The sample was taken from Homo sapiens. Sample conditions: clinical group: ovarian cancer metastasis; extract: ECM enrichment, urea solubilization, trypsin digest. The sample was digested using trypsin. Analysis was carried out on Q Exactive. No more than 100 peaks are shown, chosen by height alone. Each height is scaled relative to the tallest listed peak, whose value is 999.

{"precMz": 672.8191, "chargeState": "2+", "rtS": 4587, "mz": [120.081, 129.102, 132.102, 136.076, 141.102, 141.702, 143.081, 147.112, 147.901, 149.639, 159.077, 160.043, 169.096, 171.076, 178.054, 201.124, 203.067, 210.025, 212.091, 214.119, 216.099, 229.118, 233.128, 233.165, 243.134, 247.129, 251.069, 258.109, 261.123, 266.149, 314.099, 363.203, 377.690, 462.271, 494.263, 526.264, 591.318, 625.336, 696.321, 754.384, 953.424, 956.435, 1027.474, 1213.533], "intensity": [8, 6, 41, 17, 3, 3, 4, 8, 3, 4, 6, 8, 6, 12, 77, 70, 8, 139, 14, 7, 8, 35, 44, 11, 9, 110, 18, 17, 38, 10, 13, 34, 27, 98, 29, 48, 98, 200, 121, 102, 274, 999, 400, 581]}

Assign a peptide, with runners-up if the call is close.
YPPPAVESDAADI (confidence 0.95); else PYPPAVESDAADI (confidence 0.05)
Two adjacent residues could be the other way round.

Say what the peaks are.
- b9, 956.44
- b12, 1213.53
- b10, 1027.47
- b6, 625.34
- y2, 247.13
- b7, 754.38
- PPPAVE internal, 591.32
- PPPAV internal, 462.27
- b5, 526.26
- a2, 233.13
- y1, 132.10
- b2, 261.12
- y2-H2O, 229.12
- PPPA internal, 363.20
- PPAVE internal, 494.26
- immonium Y, 136.08
- DAA internal, 258.11
- PPA internal, 266.15
- SD internal, 203.07
- PA internal, 169.10
- AA internal, 143.08
- PA-CO internal, 141.10

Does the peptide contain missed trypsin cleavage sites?
Missed sites: 0.

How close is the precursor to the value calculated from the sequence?
Compared with the calculated m/z (672.8195), the error amounts to -0.6 ppm.

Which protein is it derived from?
Collagen alpha-3(VI) chain (COL6A3, P12111), residues 1425 to 1437.

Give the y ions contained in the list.
y1 and y2.